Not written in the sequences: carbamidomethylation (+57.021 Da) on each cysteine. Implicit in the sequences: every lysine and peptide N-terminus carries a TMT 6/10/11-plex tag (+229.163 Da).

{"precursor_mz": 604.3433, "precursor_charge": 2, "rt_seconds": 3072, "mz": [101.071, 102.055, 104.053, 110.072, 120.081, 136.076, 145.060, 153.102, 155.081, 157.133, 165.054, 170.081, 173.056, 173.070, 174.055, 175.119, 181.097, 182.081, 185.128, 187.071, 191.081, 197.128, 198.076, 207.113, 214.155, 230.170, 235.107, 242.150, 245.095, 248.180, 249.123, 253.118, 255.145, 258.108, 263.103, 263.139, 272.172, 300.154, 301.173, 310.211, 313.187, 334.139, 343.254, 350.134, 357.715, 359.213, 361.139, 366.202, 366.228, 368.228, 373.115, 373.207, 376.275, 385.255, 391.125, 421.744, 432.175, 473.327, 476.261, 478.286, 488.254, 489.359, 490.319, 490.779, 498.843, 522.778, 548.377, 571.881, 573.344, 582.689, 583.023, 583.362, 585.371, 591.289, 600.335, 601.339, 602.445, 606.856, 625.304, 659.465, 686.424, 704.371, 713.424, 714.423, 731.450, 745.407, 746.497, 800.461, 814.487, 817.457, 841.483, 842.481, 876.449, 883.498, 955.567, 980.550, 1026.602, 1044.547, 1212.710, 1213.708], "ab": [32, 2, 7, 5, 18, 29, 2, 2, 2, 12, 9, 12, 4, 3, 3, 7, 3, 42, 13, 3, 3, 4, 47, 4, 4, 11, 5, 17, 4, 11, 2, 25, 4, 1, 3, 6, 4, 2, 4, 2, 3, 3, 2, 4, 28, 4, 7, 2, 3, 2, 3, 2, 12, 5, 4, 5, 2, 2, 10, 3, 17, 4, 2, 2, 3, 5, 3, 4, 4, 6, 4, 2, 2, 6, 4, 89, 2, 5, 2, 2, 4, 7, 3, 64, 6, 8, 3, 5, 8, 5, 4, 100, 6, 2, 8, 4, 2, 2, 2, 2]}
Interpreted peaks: [(101.071, "imm. Q"), (102.055, "imm. E"), (136.076, "imm. Y"), (157.133, "internal LA-28"), (182.081, "y1"), (185.128, "internal LA"), (214.155, "internal LQ-28"), (230.170, "cleaved tag"), (235.107, "y2-18"), (242.150, "internal LQ"), (253.118, "y2"), (313.187, "internal QLA"), (359.213, "b1"), (366.202, "y3"), (488.254, "b2"), (573.344, "a3"), (601.339, "b3"), (686.424, "a4"), (714.423, "b4"), (814.487, "a5"), (842.481, "b5"), (955.567, "b6"), (1026.602, "b7")]
Likeliest peptide: EELLQLAY
Confidence: 0.99
PTMs: only the fixed ones | Theoretical neutral mass: 1206.6699 Da | Mass error: +1.8 ppm | Explained intensity: 56% | Bond coverage: 7 of 7 | Cleavage: one end was not made by the enzyme | Order not fixed by the main ion series: none

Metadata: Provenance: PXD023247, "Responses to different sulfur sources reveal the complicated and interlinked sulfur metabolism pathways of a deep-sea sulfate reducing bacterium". Taxonomy: Oceanidesulfovibrio marinus. Experimental condition: run type: fraction series; strain: CS1; material: cells. Digestion enzyme: trypsin. Peptides were fragmented with HCD and the spectra were recorded on Q Exactive Plus.